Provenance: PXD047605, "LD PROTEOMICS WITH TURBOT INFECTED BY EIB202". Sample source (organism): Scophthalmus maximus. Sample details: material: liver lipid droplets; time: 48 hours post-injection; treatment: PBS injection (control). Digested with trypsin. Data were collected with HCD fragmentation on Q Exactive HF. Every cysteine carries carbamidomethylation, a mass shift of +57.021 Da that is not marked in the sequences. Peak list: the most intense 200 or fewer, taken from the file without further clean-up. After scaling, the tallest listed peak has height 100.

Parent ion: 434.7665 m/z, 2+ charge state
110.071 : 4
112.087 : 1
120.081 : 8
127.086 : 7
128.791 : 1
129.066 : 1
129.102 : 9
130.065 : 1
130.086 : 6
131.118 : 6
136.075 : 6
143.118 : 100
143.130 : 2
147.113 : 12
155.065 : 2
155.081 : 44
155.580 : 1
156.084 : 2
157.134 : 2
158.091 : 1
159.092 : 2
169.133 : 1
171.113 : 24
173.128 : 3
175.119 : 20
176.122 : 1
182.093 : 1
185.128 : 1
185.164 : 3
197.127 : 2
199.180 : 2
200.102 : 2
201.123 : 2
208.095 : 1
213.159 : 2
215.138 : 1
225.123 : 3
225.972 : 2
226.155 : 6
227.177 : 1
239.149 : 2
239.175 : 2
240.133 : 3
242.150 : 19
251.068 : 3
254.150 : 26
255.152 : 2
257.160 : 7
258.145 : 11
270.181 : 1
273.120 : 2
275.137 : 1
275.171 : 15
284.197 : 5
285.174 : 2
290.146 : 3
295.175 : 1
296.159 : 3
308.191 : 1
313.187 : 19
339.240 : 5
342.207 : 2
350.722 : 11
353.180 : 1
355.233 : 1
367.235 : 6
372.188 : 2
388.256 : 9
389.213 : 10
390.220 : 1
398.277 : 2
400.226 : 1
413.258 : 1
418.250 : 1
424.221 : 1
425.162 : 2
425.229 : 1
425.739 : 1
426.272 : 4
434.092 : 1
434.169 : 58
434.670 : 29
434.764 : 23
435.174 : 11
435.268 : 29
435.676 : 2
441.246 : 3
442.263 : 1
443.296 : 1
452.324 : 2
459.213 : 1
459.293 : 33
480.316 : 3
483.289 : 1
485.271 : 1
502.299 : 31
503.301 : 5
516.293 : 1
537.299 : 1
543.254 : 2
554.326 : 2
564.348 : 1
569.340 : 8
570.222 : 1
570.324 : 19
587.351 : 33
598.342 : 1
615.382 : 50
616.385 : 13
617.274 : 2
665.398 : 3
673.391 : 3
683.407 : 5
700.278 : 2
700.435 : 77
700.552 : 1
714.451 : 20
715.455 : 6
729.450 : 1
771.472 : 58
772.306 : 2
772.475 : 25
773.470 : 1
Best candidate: PGVLLVDR (confidence 99%)
PTMs: none; Elemental formula: C39H69N11O11; Mass error: +0.7 ppm; Bonds covered: 7 of 7; Order not fixed by the main ion series: none
Assigned peaks: [(112.09, "imm R-NH3"), (127.09, "a2+"), (155.08, "b2+"), (156.08, "b2+ isotope"), (158.09, "y1-NH3+"), (175.12, "y1+"), (176.12, "y1+ isotope"), (226.16, "a3+"), (254.15, "b3+"), (255.15, "b3+ isotope"), (270.18, "int. GVL"), (273.12, "y2-NH3+"), (290.15, "y2+"), (308.19, "y5++"), (339.24, "a4+"), (367.24, "b4+"), (372.19, "y3-NH3+"), (389.21, "y3+"), (390.22, "y3+ isotope"), (434.76, "p++"), (452.32, "a5+"), (480.32, "b5+"), (485.27, "y4-NH3+"), (502.30, "y4+"), (503.30, "y4+ isotope"), (615.38, "y5+"), (616.39, "y5+ isotope"), (714.45, "y6+"), (715.46, "y6+ isotope"), (771.47, "y7+"), (772.48, "y7+ isotope")]